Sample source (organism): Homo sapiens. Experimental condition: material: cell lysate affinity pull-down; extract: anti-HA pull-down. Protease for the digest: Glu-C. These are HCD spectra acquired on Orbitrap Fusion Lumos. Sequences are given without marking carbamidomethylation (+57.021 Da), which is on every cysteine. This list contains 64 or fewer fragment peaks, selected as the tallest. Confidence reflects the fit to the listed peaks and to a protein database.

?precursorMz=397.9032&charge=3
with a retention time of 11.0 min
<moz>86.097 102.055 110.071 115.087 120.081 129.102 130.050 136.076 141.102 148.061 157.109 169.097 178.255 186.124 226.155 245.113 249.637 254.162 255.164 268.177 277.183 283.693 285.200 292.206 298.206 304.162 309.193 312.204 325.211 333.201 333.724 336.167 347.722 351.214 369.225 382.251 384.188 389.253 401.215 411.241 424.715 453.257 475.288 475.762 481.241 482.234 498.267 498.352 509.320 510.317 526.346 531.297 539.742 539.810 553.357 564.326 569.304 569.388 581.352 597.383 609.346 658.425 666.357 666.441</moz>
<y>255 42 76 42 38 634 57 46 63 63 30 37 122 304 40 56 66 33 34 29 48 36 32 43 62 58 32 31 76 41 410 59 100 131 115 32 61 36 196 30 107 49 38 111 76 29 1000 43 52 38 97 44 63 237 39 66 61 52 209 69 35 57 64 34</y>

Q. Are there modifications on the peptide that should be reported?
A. None.

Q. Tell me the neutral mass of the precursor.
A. M = (m/z − 1.00728) × 3 = 1190.688 Da.

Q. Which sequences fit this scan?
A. LKRQPAPPRE
Certainty: 99%

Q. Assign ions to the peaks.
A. imm. L/I = 86.097 | imm. E = 102.055 | y1-H2O = 130.050 | internal PA-CO = 141.102 | y1 = 148.061 | internal PA = 169.097 | y4^2 = 249.637 | internal PR = 254.162 | b4-NH3^2 = 255.164 | y2 = 304.162 | b5^2 = 312.204 | b6^2 = 347.722 | internal PPR = 351.214 | y3-NH3 = 384.188 | y3 = 401.215 | internal RQPA = 453.257 | y8^2 = 475.762 | y4-NH3 = 481.241 | y4 = 498.267 | a4 = 498.352 | b4-NH3 = 509.320 | internal KRQP = 510.317 | b4 = 526.346 | y9-NH3^2 = 531.297 | y9^2 = 539.810 | y5 = 569.304 | y6 = 666.357

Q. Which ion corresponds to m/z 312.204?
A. At m/z 312.204 the ion is b5^2, which denotes the first 5 residues (LKRQP), charge 2+.

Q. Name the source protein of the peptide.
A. Large ribosomal subunit protein eL21 (RPL21, P46778), residues 128 to 137.

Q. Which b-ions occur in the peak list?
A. b4, b5 and b6.

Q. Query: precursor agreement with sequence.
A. Against the calculated m/z of 397.9034, the error is -0.5 ppm.